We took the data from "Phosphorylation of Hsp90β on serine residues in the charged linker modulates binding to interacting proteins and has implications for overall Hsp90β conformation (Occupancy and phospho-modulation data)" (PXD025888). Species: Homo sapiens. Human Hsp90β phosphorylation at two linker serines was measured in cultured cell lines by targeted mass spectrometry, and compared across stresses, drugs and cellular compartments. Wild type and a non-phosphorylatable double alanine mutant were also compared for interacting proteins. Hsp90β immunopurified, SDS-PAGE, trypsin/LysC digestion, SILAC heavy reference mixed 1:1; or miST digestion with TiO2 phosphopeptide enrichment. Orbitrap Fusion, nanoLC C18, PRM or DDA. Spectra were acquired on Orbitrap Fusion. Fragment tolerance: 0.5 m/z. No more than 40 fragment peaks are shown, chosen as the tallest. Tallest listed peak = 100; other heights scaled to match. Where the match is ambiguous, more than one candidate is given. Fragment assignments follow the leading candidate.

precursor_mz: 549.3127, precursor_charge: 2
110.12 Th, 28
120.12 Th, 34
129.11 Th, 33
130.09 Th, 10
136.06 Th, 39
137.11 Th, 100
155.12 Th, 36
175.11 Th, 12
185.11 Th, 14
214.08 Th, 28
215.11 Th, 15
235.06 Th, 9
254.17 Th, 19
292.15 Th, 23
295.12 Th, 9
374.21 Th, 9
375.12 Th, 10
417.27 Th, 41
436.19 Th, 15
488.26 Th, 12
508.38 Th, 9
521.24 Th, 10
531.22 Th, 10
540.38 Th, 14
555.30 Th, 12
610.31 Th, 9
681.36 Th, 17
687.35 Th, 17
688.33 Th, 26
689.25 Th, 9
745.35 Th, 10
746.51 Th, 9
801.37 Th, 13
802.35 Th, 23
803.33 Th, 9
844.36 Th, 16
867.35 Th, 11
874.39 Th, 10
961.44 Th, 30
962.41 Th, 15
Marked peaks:
136.06 → immonium Y
137.11 → y_1-H2O
155.12 → y_1
254.17 → y_2
417.27 → y_3
488.26 → y_4
540.38 → precursor-H2O²⁺
610.31 → b_6
681.36 → b_7
688.33 → y_6
689.25 → y_6 isotope
745.35 → y_7
844.36 → b_8
874.39 → y_8
961.44 → y_9
962.41 → y_9 isotope
Matches: {"K(+8.01)SEGSLAYVK(+8.01)": 0.99}
Modified residues: a heavy SILAC label on K1 and a heavy SILAC label on K10
Monoisotopic mass: 1096.6099 Da
Explained intensity: 52%
Bonds covered: 8 of 9
Protein match: Exocyst complex component 2 (EXOC2, Q96KP1)
Position in protein: 197-206
Organism: Homo sapiens